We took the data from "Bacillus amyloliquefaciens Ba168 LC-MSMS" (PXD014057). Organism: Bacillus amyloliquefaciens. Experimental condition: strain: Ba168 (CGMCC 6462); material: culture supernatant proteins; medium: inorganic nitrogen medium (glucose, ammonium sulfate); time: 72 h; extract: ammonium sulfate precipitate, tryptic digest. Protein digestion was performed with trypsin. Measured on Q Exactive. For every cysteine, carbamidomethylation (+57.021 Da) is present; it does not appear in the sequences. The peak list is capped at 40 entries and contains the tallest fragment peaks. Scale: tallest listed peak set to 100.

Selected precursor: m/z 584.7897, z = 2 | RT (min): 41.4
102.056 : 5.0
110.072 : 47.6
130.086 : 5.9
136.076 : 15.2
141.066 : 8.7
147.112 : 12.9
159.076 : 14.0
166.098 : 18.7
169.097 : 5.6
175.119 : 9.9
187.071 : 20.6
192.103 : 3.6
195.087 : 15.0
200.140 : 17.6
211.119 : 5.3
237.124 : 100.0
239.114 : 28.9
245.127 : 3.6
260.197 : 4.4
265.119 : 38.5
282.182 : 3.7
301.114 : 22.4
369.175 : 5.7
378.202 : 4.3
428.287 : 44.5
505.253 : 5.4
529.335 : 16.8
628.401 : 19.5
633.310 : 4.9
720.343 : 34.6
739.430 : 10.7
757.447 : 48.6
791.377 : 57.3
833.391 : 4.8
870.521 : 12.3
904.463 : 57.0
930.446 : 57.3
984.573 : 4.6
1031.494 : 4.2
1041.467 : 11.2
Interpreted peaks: 237.124 -> a2, 791.377 -> y7, 904.463 -> y8, 265.119 -> b2, 720.343 -> y6, 136.076 -> imm. Y, 159.076 -> AS internal, 175.119 -> y1, 141.066 -> AS-H2O internal, 505.253 -> y4, 633.310 -> y5, 378.202 -> b3, 245.127 -> y2-NH3
Suggested sequence: TYLASQGWSR [very strong, 99%]
Modified residues: none
Matched intensity: 44%
Bonds covered: 6 of 9
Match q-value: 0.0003
Measured neutral mass: 1167.565 Da